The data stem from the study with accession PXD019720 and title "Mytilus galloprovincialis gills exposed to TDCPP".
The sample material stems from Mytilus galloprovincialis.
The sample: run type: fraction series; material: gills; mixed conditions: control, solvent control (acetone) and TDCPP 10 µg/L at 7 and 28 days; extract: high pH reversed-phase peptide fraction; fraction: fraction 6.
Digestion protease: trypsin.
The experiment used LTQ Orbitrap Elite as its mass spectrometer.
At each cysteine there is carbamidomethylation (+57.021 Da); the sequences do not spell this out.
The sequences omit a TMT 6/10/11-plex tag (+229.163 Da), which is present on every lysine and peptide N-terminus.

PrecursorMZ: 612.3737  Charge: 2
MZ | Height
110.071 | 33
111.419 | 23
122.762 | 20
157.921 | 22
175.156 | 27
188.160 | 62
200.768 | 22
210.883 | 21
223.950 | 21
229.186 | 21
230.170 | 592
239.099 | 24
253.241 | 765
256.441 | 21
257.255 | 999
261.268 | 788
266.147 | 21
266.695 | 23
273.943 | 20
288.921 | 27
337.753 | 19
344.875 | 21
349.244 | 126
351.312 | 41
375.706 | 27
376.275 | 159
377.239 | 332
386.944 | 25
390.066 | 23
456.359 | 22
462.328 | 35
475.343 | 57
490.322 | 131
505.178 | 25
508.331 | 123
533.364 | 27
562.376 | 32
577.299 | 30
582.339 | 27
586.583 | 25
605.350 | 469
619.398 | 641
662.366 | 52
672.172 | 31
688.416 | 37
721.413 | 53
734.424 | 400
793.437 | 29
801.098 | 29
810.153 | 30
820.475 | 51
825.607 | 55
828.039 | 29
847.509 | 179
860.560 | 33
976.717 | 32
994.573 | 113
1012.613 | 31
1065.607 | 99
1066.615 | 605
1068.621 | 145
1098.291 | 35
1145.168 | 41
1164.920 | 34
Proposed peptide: FLDGSVK
Certainty: almost certain, 99%
Calculated monoisotopic mass: 1222.7327 Da
Intensity explained: 40%
Bonds covered: 6 of 6
Organism: Mytilus galloprovincialis
Order taken from the database: none
Peak labels:
ion	m/z
y1	376.275
y2	475.343
y3	562.376
y4	619.398
y5	734.424
y6	847.509
b1	377.239
b2	490.322
b3	605.350
b4	662.366
a1	349.244
a2	462.328
cleaved tag	230.170